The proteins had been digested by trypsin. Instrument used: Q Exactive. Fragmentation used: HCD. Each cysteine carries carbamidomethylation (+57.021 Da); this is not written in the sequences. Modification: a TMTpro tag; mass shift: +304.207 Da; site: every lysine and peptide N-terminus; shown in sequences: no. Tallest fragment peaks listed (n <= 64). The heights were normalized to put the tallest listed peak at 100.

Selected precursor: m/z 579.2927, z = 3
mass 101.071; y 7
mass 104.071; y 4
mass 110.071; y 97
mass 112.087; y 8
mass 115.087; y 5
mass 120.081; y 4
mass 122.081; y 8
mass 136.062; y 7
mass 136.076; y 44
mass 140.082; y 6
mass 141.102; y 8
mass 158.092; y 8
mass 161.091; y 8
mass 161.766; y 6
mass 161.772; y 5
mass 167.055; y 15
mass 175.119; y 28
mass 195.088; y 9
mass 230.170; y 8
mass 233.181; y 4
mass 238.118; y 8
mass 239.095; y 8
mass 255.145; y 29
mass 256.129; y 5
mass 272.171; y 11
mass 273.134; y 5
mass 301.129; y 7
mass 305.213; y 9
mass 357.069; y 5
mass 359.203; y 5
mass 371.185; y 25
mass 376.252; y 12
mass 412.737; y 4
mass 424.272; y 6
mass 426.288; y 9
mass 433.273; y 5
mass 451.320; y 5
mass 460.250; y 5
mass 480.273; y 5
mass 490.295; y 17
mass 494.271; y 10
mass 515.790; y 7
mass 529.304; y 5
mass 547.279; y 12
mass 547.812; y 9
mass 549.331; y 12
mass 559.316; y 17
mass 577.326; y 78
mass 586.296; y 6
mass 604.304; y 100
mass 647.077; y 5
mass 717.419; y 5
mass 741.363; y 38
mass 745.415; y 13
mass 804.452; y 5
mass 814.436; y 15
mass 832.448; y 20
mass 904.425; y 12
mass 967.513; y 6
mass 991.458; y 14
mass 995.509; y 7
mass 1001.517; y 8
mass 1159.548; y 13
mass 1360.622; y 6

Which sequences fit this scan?
AGGSPASYHGSTSPR 99%

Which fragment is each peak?
110.07 → immonium H
112.09 → immonium R-NH3
136.08 → immonium Y
158.09 → y1-NH3
175.12 → y1
195.09 → internal-HG
238.12 → internal-SPA-H2O
255.15 → y2-NH3
256.13 → internal-SPA
272.17 → y2
273.13 → internal-YH-CO
301.13 → internal-YH
305.21 → intact tag
359.20 → y3
371.19 → y7++
376.25 → b1
433.27 → b2
460.25 → y4
490.30 → b3
547.28 → y5
549.33 → a4
559.32 → b4-H2O
577.33 → b4
586.30 → y6-H2O
604.30 → y6
717.42 → a6
741.36 → y7
745.42 → b6
804.45 → a7
814.44 → b7-H2O
832.45 → b7
904.43 → y8
967.51 → a8
991.46 → y9
995.51 → b8
1159.55 → y11
1360.62 → y14

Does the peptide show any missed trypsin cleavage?
No.

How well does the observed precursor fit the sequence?
The theoretical m/z is 579.2943, which gives an error of -2.7 ppm.

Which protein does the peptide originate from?
Isoform 2 of Epsin-2 (EPN2, O95208-2), residues 189 to 203 (shared; other genes: 1).

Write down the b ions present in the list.
b1, b2, b3, b4, b6, b7 and b8.